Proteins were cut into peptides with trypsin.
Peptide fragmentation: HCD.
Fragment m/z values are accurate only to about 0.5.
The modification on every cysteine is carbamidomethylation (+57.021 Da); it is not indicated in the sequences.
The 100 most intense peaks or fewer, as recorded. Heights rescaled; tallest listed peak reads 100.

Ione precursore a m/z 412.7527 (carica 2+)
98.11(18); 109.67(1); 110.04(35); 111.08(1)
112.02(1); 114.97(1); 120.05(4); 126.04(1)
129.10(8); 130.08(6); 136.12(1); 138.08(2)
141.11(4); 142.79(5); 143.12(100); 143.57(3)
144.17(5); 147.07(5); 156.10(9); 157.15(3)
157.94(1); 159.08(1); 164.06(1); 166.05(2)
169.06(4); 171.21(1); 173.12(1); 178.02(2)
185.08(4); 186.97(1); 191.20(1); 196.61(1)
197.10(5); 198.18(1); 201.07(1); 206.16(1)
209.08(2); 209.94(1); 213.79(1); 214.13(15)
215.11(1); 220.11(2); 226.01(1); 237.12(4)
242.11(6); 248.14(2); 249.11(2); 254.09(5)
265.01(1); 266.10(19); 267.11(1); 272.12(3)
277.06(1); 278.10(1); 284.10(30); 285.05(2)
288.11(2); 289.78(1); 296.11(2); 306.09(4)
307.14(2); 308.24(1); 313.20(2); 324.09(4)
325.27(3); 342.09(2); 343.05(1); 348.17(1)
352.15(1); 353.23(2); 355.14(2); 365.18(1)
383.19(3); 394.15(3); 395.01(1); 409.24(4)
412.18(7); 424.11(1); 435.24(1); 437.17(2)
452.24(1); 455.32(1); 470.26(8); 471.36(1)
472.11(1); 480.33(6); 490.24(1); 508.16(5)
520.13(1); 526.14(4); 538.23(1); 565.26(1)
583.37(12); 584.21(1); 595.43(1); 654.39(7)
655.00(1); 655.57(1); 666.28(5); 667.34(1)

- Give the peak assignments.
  {"110.04": "immonium H", "284.10": "y2", "266.10": "y2-H2O", "214.13": "a2", "583.37": "y5", "129.10": "y1-H2O", "242.11": "b2", "147.07": "y1", "584.21": "y5 M+1"}

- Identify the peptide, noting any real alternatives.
  KLLDAHK (strong)

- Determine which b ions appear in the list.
  b2.

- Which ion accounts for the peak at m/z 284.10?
  Ion: y2. m/z: 284.10. Corresponds to the last 2 residues (HK), charge 1+.

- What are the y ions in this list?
  y1, y2 and y5.